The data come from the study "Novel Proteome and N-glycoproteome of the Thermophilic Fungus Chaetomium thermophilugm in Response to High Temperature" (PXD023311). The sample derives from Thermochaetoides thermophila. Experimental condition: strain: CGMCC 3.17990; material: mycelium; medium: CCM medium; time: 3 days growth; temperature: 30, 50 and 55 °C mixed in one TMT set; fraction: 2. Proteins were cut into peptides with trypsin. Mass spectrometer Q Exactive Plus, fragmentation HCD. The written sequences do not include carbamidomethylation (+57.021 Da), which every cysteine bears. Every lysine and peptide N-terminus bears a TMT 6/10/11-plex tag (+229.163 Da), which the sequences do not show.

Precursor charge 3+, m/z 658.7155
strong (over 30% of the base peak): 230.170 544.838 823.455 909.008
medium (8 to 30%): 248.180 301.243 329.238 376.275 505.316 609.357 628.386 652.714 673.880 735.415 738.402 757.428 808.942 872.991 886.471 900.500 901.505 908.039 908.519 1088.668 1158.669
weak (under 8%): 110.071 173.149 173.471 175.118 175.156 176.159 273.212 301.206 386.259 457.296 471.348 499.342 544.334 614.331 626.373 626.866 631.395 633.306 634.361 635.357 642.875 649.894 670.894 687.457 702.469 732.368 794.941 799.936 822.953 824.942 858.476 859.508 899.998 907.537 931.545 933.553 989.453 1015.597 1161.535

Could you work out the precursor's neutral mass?
1973.125 Da; that is (m/z − 1.00728) times 3.

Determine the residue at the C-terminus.
K (lysine).

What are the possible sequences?
VGLEEEPKEEK
Posterior probability: 0.99

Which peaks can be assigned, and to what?
m/z 230.170: cleaved tag
m/z 301.243: a1
m/z 329.238: b1
m/z 376.275: y1
m/z 386.259: b2
m/z 471.348: a3
m/z 499.342: b3
m/z 505.316: y2
m/z 544.838: y5(2+)
m/z 609.357: y6(2+)
m/z 628.386: b4
m/z 634.361: y3
m/z 652.714: prec-H2O(3+)
m/z 670.894: b8(2+)
m/z 673.880: y7(2+)
m/z 735.415: b9(2+)
m/z 738.402: y8(2+)
m/z 757.428: b5
m/z 794.941: y9(2+)
m/z 799.936: b10(2+)
m/z 823.455: y10(2+)
m/z 858.476: a6
m/z 886.471: b6
m/z 1088.668: y5

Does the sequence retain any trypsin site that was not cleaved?
The sequence shows 1: after K8.

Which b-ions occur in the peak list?
b1, b2, b3, b4, b5, b6, b8, b9 and b10.